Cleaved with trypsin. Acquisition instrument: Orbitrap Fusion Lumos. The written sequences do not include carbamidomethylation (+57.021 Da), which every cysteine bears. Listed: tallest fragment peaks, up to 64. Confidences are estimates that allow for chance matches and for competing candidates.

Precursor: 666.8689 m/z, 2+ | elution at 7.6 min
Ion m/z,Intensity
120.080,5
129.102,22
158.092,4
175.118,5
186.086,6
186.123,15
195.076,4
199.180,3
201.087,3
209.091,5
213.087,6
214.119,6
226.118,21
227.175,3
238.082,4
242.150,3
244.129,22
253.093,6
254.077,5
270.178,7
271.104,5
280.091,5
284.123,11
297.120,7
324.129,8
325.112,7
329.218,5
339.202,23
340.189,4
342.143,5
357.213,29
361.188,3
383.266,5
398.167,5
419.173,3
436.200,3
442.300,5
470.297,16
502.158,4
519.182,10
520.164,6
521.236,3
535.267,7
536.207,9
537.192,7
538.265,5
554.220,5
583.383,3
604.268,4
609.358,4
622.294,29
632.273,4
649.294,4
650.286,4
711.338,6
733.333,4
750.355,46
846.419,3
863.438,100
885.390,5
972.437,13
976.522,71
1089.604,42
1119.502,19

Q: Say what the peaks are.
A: {"175.118": "y1", "436.200": "y3", "535.267": "y4", "622.294": "y5", "750.355": "y6", "863.438": "y7", "976.522": "y8", "1089.604": "y9", "609.358": "y10^2", "244.129": "b2", "357.213": "b3", "470.297": "b4", "583.383": "b5", "158.092": "y1-NH3", "419.173": "y3-NH3", "733.333": "y6-NH3", "846.419": "y7-NH3", "226.118": "b2-H2O", "339.202": "b3-H2O", "340.189": "b3-NH3", "329.218": "a3", "442.300": "a4", "199.180": "internal LI-CO", "227.175": "internal LI", "242.150": "internal LQ"}

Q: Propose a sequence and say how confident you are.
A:
1. DKLILQSVCTR - 99%

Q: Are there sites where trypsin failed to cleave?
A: 1; cleavage was missed after K2.

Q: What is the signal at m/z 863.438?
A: The peak at m/z 863.438 comes from y7, that is, the last 7 residues (LQSVCTR), charge 1+.

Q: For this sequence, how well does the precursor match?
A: The calculated m/z equals 666.8688; accordingly, the error equals +0.1 ppm.